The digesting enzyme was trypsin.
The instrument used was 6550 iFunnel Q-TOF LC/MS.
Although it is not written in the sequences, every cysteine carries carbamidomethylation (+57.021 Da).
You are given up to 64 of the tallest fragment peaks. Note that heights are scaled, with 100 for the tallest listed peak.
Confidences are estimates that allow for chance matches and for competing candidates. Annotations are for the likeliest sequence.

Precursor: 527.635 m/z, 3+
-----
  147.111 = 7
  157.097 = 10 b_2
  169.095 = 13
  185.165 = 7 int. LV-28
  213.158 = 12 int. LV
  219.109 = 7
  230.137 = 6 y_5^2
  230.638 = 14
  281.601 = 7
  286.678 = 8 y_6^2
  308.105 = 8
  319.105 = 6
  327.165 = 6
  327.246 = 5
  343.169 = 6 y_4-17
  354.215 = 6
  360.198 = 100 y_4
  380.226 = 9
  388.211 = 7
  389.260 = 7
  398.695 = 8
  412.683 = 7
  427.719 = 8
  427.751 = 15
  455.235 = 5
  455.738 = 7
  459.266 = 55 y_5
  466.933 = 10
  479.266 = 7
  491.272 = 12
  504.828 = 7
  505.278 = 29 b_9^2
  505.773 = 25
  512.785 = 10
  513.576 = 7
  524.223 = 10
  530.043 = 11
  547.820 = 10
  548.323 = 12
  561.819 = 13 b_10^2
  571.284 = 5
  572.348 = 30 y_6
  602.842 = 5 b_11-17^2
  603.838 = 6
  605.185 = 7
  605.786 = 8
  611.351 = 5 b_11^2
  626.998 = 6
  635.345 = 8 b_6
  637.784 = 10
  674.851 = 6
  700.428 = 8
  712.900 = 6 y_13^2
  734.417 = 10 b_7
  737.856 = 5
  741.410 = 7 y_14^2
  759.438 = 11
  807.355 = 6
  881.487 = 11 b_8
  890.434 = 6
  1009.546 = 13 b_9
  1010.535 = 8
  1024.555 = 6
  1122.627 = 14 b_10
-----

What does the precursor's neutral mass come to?
That works out to 1579.883 Da: (m/z − 1.00728) × 3.

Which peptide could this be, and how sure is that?
- VGLIHDVFQLVGAGR - near certain, 99%

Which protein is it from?
Endoplasmic reticulum aminopeptidase 2 (ERAP2, Q6P179), residues 660 to 674.

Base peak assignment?
You are looking at y_4 at m/z 360.198, which corresponds to the last 4 residues (GAGR), charge 1+.

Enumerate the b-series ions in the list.
b2, b6, b7, b8, b9, b10 and b11.